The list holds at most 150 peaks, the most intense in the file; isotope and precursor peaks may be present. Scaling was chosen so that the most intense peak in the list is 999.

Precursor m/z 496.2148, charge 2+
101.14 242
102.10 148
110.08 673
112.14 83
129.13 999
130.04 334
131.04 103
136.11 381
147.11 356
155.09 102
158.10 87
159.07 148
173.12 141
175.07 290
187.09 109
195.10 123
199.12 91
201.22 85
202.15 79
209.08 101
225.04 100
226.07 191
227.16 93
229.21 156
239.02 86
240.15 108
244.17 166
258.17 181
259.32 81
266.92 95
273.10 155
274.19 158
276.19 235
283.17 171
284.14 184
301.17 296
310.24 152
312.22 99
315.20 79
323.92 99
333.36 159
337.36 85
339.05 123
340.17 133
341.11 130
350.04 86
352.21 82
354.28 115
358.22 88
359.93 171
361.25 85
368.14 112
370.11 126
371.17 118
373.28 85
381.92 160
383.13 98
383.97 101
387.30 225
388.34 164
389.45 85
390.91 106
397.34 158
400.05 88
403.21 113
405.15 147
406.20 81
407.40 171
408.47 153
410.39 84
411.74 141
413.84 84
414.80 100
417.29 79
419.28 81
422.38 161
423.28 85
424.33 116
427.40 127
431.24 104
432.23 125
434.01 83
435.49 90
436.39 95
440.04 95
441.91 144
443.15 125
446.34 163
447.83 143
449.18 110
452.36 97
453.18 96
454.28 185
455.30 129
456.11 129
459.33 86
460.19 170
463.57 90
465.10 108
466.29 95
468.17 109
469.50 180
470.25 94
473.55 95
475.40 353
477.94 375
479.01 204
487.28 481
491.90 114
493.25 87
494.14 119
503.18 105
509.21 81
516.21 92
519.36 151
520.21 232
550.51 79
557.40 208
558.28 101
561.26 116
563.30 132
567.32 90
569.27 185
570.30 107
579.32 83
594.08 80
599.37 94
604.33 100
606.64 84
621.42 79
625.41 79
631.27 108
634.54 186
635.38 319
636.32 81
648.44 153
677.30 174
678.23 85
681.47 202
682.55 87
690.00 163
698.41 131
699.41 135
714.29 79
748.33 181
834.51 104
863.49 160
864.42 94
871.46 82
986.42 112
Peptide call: QDLDDEEK
Confidence: secure, 99%
Lower-ranked matches: none
Modifications: none; Molecular formula: C39H62N10O20; Precursor mass error: +0.9 ppm; Bonds covered: 6 of 7; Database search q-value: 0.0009; Protein: DNA/RNA-binding protein KIN17 (Kin, Q8K339); Protein positions: 161-168; Organism: Mus musculus; Precursor neutral mass: 990.415 Da
What each peak is: 101.14 = a1+, 129.13 = y1-H2O+, 147.11 = y1+, 226.07 = b2-H2O+, 244.17 = b2+, 276.19 = y2+, 340.17 = b3-NH3+, 405.15 = y3+, 487.28 = prec-H2O++, 520.21 = y4+, 569.27 = b5-H2O+, 635.38 = y5+, 636.32 = y5+ 13C, 748.33 = y6+

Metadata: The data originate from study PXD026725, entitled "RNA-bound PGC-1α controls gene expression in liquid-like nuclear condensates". Species sampled: Mus musculus. Proteins were subjected to digestion with trypsin. MS2 resolution: low (0.5 m/z tolerance).